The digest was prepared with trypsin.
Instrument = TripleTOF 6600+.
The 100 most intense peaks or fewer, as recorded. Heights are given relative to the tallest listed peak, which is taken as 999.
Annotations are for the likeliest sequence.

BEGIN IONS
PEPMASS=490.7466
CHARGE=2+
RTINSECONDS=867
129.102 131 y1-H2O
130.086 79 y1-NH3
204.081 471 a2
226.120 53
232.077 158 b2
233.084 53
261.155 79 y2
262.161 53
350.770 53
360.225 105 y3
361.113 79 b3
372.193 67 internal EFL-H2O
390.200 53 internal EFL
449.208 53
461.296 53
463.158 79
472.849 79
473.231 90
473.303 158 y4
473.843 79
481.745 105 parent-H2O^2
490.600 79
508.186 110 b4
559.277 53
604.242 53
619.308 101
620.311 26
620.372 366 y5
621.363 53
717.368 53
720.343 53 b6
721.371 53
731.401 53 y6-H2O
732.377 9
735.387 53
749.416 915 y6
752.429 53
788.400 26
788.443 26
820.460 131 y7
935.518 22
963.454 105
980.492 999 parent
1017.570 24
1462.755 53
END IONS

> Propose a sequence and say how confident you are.
C(+57.02)AEFLVNK
Estimated probability: 0.99
Also possible: none

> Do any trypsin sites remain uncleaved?
No missed cleavages.

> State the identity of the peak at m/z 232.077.
m/z 232.077 is b2: the first 2 residues (CA), charge 1+.